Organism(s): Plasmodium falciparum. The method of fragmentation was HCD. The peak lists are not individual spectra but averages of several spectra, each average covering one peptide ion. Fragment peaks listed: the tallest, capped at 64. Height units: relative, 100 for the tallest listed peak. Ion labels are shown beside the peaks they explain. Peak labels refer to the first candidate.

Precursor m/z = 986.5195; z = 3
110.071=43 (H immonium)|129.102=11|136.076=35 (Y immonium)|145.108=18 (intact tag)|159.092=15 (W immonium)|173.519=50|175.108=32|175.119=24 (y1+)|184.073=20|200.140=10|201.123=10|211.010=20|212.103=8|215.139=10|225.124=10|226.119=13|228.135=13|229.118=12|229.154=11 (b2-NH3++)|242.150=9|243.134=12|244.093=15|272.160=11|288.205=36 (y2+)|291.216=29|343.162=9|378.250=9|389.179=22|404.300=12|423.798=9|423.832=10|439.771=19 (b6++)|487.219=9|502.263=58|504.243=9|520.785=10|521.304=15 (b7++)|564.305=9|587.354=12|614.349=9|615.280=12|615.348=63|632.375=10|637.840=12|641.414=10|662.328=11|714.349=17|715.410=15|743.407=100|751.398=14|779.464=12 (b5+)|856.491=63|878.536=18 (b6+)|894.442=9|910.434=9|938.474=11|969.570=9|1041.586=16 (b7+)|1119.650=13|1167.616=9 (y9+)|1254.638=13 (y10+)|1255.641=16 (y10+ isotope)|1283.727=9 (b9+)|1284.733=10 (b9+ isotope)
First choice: [iTRAQ4plex]-K[iTRAQ4plex]GSFAVYIEPWHSDIFEFLDLR (0.90)
Theoretical neutral mass: 2956.5367 Da
Order taken from the database: K1-A5, I8-E9, P10-H12, D14-D20